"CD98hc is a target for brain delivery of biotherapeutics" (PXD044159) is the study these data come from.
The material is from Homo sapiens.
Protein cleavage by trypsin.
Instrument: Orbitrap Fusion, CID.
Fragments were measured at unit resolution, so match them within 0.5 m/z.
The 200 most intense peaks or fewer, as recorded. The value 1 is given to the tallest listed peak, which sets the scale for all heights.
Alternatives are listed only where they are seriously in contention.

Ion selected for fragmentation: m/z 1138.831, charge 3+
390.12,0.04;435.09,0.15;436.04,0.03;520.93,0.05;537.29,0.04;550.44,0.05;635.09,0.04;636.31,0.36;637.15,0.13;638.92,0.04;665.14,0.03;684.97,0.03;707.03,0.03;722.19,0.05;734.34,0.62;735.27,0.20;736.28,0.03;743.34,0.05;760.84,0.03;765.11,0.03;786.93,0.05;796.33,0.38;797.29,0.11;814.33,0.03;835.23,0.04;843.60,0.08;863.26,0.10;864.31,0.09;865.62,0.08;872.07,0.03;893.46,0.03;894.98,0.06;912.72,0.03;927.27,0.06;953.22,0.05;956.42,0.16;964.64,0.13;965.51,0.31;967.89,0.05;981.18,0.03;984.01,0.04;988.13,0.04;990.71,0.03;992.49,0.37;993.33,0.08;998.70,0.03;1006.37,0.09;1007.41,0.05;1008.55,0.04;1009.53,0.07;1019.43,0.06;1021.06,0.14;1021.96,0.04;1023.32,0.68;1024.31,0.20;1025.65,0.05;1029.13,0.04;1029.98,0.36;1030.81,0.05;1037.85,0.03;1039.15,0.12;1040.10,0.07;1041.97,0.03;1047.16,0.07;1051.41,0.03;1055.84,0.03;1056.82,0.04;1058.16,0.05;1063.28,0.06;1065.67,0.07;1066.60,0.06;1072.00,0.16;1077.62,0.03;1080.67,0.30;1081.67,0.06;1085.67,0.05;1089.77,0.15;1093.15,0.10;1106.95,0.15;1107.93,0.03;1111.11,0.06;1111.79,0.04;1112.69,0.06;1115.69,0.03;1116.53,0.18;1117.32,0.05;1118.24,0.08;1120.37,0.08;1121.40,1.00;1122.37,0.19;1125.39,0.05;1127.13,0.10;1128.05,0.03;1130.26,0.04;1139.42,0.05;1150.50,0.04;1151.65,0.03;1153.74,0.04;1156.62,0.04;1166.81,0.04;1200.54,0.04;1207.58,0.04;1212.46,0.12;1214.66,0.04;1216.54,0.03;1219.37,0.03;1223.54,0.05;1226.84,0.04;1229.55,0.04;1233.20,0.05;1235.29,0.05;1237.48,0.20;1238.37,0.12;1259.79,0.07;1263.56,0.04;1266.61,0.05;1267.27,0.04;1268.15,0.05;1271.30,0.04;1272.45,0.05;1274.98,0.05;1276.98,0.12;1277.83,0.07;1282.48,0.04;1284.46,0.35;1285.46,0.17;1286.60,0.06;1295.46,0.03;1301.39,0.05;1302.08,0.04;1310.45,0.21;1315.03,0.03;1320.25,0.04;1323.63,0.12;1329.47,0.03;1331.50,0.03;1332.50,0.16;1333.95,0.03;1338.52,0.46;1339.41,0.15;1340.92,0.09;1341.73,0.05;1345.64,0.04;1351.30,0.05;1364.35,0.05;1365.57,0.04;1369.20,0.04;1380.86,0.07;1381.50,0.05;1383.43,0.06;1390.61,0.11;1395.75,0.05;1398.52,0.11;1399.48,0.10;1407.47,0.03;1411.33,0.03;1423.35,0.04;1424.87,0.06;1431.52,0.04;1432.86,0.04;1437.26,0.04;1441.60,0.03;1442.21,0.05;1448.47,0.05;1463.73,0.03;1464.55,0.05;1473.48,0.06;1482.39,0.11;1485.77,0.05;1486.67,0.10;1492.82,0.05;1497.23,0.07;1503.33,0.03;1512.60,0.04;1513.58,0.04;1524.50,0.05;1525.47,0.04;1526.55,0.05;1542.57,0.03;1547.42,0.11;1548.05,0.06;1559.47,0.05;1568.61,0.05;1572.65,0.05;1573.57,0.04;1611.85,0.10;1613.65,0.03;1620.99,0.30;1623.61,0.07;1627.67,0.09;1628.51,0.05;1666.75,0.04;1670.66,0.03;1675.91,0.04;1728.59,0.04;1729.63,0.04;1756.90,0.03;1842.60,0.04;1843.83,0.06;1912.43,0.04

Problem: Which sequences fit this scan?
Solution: [TMT6plex]-C[Carbamidomethyl]FVC[Carbamidomethyl]PVEYNNDTNSFTVDC[Carbamidomethyl]EPSDLFR (confidence 99%)

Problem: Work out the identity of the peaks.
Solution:
1121.40 → b(7)
1023.32 → y(8)
734.34 → y(6)
1338.52 → y(11)
796.33 → b(4)
992.49 → b(6)
636.31 → b(3)
1029.98 → b(15)-H2O 2+
1284.46 → b(8)
965.51 → b(14) 2+
1080.67 → b(16)-H2O 2+
1620.99 → b(25) 2+
1310.45 → y(22) 2+
735.27 → y(6) isotope
1237.48 → y(10)
1024.31 → y(8) isotope
1122.37 → b(7) isotope
1285.46 → b(8) isotope
956.42 → b(14)-H2O 2+
1332.50 → b(20)-H2O 2+ or b(20)-NH3 2+
1089.77 → b(16) 2+
1339.41 → y(11) isotope
435.09 → y(3)
637.15 → b(3) isotope
1276.98 → b(19) 2+
1238.37 → y(10) isotope
1212.46 → y(20) 2+
1039.15 → b(15) 2+
1398.52 → b(9)
797.29 → b(4) isotope
1547.42 → b(24) 2+
863.26 → y(7)
1611.85 → b(25)-H2O 2+
1399.48 → b(9) isotope
1340.92 → b(20) 2+
1627.67 → b(11)
1006.37 → y(8)-NH3
1120.37 → y(9)-H2O
993.33 → b(6) isotope
1572.65 → y(13)
1628.51 → b(11) isotope
1007.41 → y(8)-NH3 isotope
1512.60 → b(10)
390.12 → b(1)
1573.57 → y(13) isotope
537.29 → b(2)
436.04 → y(3) isotope

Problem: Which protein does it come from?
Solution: Phosphatidate cytidylyltransferase 2 (CDS2, O95674), residues 286 to 311.

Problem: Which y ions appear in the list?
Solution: y3, y6, y7, y8, y10, y11, y13, y20 and y22.

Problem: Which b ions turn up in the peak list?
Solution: b1, b2, b3, b4, b6, b7, b8, b9, b10, b11, b14, b15, b16, b19, b20, b24 and b25.

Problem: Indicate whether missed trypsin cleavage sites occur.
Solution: The peptide contains none.